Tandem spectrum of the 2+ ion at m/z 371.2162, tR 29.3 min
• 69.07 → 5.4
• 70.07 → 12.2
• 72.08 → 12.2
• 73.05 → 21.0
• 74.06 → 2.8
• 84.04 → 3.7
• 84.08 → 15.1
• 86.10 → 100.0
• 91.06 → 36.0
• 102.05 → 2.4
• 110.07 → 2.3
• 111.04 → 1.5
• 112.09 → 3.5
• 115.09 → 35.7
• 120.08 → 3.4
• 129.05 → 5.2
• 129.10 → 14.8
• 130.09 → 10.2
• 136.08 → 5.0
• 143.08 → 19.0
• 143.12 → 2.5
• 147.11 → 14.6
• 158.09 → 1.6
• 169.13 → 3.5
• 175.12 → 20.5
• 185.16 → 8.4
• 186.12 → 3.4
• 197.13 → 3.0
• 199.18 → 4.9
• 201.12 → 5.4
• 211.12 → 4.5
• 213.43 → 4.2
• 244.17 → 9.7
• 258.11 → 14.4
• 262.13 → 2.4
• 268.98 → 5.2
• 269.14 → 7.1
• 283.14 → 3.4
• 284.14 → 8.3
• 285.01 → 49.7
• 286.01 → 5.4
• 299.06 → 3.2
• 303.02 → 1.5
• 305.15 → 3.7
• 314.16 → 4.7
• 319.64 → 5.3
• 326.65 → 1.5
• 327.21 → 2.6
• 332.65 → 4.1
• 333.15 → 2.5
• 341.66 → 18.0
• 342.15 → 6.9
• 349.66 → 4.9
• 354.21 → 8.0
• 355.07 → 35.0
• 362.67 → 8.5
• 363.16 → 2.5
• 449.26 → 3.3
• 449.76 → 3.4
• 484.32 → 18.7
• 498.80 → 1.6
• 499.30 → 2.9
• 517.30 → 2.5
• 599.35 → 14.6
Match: AADLPVR (0.75)
Annotation: 175.12 (y1); 484.32 (y4); 599.35 (y5); 143.08 (b2); 258.11 (b3); 158.09 (y1-NH3); 354.21 (y3-NH3); 115.09 (a2); 70.07 (Imm-P); 72.08 (Imm-V); 86.10 (Imm-L/I); 112.09 (Imm-R-NH3)

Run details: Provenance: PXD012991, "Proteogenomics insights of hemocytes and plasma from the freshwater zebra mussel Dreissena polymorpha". Sample origin: Dreissena polymorpha. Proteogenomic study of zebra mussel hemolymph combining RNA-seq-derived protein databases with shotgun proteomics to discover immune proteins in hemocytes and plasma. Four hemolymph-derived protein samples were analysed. Digestion was done with trypsin. The measurements were made on Q Exactive.